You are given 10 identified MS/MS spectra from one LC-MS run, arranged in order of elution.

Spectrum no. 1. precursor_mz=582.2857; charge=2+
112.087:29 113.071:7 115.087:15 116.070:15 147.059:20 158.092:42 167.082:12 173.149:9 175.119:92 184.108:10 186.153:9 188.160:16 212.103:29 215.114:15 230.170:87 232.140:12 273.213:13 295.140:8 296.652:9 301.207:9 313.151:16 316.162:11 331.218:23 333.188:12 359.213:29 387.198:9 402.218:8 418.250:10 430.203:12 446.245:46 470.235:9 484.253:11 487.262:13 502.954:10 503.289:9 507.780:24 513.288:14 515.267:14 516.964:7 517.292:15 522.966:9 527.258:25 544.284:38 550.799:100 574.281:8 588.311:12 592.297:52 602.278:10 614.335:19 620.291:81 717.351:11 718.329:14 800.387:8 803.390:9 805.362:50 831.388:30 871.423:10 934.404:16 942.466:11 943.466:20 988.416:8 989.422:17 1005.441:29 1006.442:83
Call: [+229.1629]-ESC[+71.0371]PNTGR 90%
Interpreted peaks: 112.087 R-17 immonium, 158.092 y1-17, 175.119 y1, 184.108 internal-PN-28, 212.103 internal-PN, 215.114 y2-17, 230.170 tag ion, 232.140 y2, 295.140 internal-PNT-18, 313.151 internal-PNT, 316.162 y3-17, 331.218 a1, 333.188 y3, 359.213 b1, 418.250 a2, 430.203 y4-17, 446.245 b2, 527.258 y5-17, 544.284 y5, 592.297 a3, 602.278 b3-18, 620.291 b3, 717.351 b4, 718.329 y6, 803.390 a5, 805.362 y7, 831.388 b5

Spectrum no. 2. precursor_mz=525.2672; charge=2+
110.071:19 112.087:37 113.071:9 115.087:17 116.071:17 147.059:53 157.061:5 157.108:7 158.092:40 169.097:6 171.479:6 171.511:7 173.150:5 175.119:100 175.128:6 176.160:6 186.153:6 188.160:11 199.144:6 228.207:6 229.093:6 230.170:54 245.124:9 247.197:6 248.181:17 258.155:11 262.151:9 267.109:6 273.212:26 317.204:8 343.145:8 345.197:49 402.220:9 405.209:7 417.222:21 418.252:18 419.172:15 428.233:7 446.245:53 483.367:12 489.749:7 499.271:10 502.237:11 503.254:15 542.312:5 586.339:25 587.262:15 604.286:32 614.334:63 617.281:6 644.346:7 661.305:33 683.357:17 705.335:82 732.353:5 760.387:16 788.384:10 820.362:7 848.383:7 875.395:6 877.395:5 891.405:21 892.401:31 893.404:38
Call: [+229.1629]-DTPAC[+71.0371]SR 90%
Interpreted peaks: 112.087 R-17 immonium, 157.108 y1-18, 158.092 y1-17, 169.097 internal-PA, 175.119 y1, 230.170 tag ion, 245.124 y2-17, 262.151 y2, 317.204 a1, 343.145 internal-PAC[+71.0371], 345.197 b1, 418.252 a2, 419.172 y3-17, 428.233 b2-18, 446.245 b2, 586.339 a4, 587.262 y5-17, 604.286 y5, 614.334 b4, 705.335 y6, 760.387 a5, 788.384 b5

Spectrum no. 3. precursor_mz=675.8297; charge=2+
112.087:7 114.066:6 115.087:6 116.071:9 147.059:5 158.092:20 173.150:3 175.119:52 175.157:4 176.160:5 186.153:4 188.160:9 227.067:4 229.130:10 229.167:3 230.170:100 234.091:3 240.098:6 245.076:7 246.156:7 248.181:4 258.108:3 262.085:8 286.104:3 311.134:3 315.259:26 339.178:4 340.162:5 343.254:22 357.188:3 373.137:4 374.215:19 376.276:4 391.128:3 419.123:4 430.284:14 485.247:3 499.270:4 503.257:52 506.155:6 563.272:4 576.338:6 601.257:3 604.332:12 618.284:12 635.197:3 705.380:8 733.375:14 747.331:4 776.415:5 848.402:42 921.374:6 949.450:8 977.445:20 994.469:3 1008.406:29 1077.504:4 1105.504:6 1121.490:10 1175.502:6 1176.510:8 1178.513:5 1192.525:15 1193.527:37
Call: [+229.1629]-ISC[+71.0371]EDEQAR 90%
Interpreted peaks: 112.087 R-17 immonium, 158.092 y1-17, 175.119 y1, 227.067 internal-ED-18, 229.130 y2-17, 230.170 tag ion, 234.091 internal-SC[+71.0371]-28, 240.098 internal-EQ-18, 245.076 internal-ED, 246.156 y2, 258.108 internal-EQ, 262.085 internal-SC[+71.0371], 315.259 a1, 343.254 b1, 357.188 y3-17, 373.137 internal-DEQ, 374.215 y3, 391.128 internal-SC[+71.0371]E, 419.123 internal-C[+71.0371]ED, 430.284 b2, 485.247 y4-18, 503.257 y4, 506.155 internal-SC[+71.0371]ED, 576.338 a3, 601.257 y5-17, 604.332 b3, 618.284 y5, 705.380 a4, 733.375 b4, 747.331 y6, 848.402 b5, 921.374 y7, 949.450 a6, 977.445 b6, 1008.406 y8, 1077.504 a7, 1105.504 b7

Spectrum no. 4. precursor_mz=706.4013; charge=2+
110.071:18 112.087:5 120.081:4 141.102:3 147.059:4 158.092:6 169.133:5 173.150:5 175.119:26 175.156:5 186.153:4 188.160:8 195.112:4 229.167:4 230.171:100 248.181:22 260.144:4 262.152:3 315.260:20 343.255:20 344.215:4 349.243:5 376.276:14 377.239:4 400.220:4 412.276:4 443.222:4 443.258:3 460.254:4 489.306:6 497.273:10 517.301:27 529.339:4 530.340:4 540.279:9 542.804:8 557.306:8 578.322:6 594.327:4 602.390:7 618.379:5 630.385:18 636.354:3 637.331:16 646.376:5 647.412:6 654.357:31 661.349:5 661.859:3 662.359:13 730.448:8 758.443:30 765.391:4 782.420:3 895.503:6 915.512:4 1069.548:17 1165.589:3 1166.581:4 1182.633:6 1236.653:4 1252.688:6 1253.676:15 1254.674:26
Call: [+229.1629]-IC[+71.0371]LQPPPTSR 90%
Interpreted peaks: 112.087 R-17 immonium, 158.092 y1-17, 175.119 y1, 195.112 internal-PP, 230.171 tag ion, 262.152 y2, 315.260 a1, 343.255 b1, 443.222 y4-17, 460.254 y4, 489.306 a2, 517.301 b2, 540.279 y5-17, 557.306 y5, 602.390 a3, 630.385 b3, 636.354 y6-18, 637.331 y6-17, 654.357 y6, 730.448 a4, 758.443 b4, 765.391 y7-17, 782.420 y7, 895.503 y8, 1069.548 y9

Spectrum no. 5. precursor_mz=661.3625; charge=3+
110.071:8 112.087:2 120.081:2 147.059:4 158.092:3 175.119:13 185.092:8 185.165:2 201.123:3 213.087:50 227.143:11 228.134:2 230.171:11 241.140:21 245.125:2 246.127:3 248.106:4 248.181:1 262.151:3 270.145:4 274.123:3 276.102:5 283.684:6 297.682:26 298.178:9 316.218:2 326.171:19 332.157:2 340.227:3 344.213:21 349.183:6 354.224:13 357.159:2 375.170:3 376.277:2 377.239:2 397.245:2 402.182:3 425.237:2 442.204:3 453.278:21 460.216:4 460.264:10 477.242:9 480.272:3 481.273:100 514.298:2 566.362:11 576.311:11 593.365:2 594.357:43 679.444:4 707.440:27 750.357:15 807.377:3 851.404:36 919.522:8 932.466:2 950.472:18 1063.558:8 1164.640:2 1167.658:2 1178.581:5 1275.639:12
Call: [+229.1629]-NHLLPDIVTC[+71.0371]VQSSR 90%
Interpreted peaks: 110.071 H immonium, 112.087 R-17 immonium, 158.092 y1-17, 175.119 y1, 185.092 internal-PD-28, 201.123 internal-VT, 213.087 internal-PD, 228.134 internal-VQ, 230.171 tag ion, 241.140 b2^2, 245.125 y2-17, 246.127 internal-C[+71.0371]V-28, 248.106 internal-TC[+71.0371]-28, 262.151 y2, 274.123 internal-C[+71.0371]V, 276.102 internal-TC[+71.0371], 297.682 b3^2, 316.218 a1, 326.171 internal-LPD, 332.157 y3-17, 344.213 b1, 349.183 y3, 354.224 b4^2, 357.159 internal-VTC[+71.0371]-18, 375.170 internal-VTC[+71.0371], 402.182 internal-C[+71.0371]VQ, 425.237 internal-PDIV, 453.278 a2, 460.216 y4-17, 460.264 b6^2, 477.242 y4, 481.273 b2, 566.362 a3, 576.311 y5, 594.357 b3, 679.444 a4, 707.440 b4, 750.357 y6, 851.404 y7, 919.522 b6, 932.466 y8-18, 950.472 y8, 1063.558 y9, 1178.581 y10, 1275.639 y11

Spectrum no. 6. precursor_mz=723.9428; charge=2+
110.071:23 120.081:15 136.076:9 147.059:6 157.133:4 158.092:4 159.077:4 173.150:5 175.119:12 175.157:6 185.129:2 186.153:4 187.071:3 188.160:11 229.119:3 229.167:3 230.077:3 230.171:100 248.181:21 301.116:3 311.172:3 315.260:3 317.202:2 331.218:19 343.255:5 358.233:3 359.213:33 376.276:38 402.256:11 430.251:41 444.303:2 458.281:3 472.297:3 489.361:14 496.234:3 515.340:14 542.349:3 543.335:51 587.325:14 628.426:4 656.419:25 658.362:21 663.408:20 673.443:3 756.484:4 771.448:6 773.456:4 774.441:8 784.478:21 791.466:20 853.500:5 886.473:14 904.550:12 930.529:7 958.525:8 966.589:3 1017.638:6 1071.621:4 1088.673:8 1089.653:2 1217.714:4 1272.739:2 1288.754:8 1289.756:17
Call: [+229.1629]-EALIQC[+71.0371]LK[+229.1629] 90%
Interpreted peaks: 157.133 internal-AL-28, 185.129 internal-AL, 230.171 tag ion, 331.218 a1, 359.213 b1, 376.276 y1, 402.256 a2, 430.251 b2, 489.361 y2, 515.340 a3, 543.335 b3, 628.426 a4, 656.419 b4, 663.408 y3, 756.484 a5, 773.456 y4-18, 774.441 y4-17, 784.478 b5, 791.466 y4, 904.550 y5, 930.529 a6, 958.525 b6, 1017.638 y6, 1088.673 y7

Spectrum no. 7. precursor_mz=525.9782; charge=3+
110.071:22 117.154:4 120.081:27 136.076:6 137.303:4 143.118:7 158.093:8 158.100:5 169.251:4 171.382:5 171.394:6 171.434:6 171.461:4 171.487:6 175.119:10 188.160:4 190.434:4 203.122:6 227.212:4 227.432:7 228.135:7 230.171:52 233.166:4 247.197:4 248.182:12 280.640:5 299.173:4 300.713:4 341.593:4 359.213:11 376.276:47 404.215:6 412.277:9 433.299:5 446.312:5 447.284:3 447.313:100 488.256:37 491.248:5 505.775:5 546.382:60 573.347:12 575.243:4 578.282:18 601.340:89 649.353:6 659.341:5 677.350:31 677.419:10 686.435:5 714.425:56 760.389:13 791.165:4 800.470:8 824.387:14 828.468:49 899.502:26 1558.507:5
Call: [TMT6plex]-EELLNAMVAK[TMT6plex] 99%
Formula: C64[13C]8H124N14[15N]2O20S
Monoisotopic mass: 1574.9108 Da
Interpreted peaks: 228.135 internal-LN, 230.171 tag ion, 299.173 internal-LNA, 359.213 b1, 376.276 y1, 447.313 y2, 488.256 b2, 546.382 y3, 573.347 a3, 601.340 b3, 677.419 y4, 714.425 b4, 800.470 a5, 828.468 b5, 899.502 b6

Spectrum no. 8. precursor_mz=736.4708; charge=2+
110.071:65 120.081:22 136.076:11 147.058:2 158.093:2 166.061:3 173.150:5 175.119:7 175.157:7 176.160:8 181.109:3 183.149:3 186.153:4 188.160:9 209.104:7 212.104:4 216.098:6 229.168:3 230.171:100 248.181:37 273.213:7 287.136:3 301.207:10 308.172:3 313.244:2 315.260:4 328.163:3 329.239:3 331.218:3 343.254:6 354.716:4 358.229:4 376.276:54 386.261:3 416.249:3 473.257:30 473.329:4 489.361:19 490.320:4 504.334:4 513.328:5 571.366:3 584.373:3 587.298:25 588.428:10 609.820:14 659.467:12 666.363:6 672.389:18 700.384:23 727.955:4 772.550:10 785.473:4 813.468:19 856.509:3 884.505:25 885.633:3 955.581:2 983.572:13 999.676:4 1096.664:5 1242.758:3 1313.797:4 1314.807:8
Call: [TMT6plex]-AGDNILAVLK[TMT6plex] 99%
Formula: C61[13C]8H120N14[15N]2O18
Monoisotopic mass: 1470.9176 Da
Interpreted peaks: 230.171 tag ion, 273.213 a1, 301.207 b1, 358.229 b2, 376.276 y1, 473.257 b3, 489.361 y2, 587.298 b4, 588.428 y3, 659.467 y4, 672.389 a5, 700.384 b5, 727.955 prec-17^2, 772.550 y5, 785.473 a6, 813.468 b6, 856.509 a7, 884.505 b7, 885.633 y6, 955.581 a8, 983.572 b8, 999.676 y7, 1096.664 b9

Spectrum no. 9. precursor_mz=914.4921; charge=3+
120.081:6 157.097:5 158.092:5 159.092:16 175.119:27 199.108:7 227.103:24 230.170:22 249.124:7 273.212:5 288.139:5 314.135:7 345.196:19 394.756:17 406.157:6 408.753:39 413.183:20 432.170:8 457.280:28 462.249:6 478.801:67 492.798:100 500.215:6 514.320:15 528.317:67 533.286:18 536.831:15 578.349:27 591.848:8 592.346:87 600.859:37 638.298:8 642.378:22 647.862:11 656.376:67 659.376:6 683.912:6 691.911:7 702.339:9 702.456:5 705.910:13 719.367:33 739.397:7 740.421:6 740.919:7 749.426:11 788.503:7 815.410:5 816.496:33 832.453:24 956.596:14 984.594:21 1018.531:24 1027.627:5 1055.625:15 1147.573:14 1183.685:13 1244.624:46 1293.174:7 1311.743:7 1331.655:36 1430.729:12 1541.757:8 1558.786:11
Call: [+229.1629]-DK[+229.1629]NPAAQQVSPEWIWAC[+71.0371]IR 90%
Interpreted peaks: 158.092 y1-17, 159.092 W immonium, 175.119 y1, 199.108 internal-PE-28, 227.103 internal-PE, 230.170 tag ion, 288.139 internal-C[+71.0371]I, 314.135 internal-SPE, 345.196 b1, 408.753 b3^2, 413.183 internal-PEW, 432.170 internal-WAC[+71.0371], 457.280 b4^2, 462.249 y3, 492.798 b5^2, 500.215 internal-SPEW, 528.317 b6^2, 533.286 y4, 592.346 b7^2, 647.862 b8-17^2, 656.376 b8^2, 702.339 y5-17, 702.456 b2, 705.910 b9^2, 719.367 y5, 740.421 b10-18^2, 740.919 b10-17^2, 749.426 b10^2, 788.503 a3, 816.496 b3, 832.453 y6, 956.596 a5, 984.594 b5, 1018.531 y7, 1027.627 a6, 1055.625 b6, 1147.573 y8, 1183.685 b7, 1244.624 y9, 1311.743 b8, 1331.655 y10, 1430.729 y11, 1541.757 y12-17, 1558.786 y12

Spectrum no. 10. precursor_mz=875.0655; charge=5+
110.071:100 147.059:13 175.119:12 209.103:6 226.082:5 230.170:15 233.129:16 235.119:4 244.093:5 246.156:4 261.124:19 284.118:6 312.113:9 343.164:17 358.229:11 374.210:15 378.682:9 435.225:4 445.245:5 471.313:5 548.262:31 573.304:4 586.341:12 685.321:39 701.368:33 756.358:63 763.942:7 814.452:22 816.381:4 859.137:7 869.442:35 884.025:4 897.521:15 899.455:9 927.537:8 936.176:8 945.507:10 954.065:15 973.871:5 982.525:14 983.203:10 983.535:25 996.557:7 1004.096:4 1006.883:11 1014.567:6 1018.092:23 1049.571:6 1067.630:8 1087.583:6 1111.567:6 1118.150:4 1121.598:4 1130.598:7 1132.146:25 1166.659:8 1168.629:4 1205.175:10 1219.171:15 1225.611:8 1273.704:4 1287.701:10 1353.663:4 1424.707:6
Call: [+229.1629]-QIDDILSVASVRPAVLQVEC[+71.0371]HPYLAQNELIAHC[+71.0371]QAR 90%
Interpreted peaks: 110.071 H immonium, 175.119 y1, 209.103 internal-AH, 226.082 internal-NE-18, 230.170 tag ion, 233.129 internal-PY-28, 235.119 internal-HP, 244.093 internal-NE, 246.156 y2, 261.124 internal-PY, 284.118 internal-C[+71.0371]H-28, 312.113 internal-C[+71.0371]H, 343.164 y5^2, 358.229 b1, 374.210 internal-PYL, 378.682 y6^2, 435.225 y7^2, 445.245 internal-PYLA, 471.313 b2, 548.262 y4, 573.304 internal-PYLAQ, 586.341 b3, 685.321 y5, 701.368 b4, 756.358 y6, 763.942 b12^2, 814.452 b5, 869.442 y7, 897.521 b15^2, 899.455 y15^2, 927.537 b6, 945.507 b23^3, 954.065 b16^2, 982.525 y8, 983.203 b24^3, 983.535 b24^3 13C, 996.557 b7-18, 1006.883 b25^3, 1014.567 b7, 1018.092 b17^2, 1049.571 b26^3, 1067.630 b18^2, 1087.583 b27^3, 1111.567 y9, 1130.598 b28^3, 1132.146 b19^2, 1166.659 b9-18, 1219.171 b20^2, 1225.611 y10, 1287.701 b21^2, 1353.663 y11, 1424.707 y12

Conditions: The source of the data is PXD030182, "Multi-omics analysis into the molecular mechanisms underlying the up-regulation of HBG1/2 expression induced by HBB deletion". Species sampled: Homo sapiens. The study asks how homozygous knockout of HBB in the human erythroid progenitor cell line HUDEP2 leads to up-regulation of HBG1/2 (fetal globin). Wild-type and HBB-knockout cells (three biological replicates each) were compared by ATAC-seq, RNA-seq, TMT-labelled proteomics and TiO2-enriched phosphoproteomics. The sample: strain: HUDEP2; material: cells; mixed conditions: wild type and HBB knockout. For digestion, trypsin was used. Note that the data were acquired on LTQ Orbitrap with HCD fragmentation.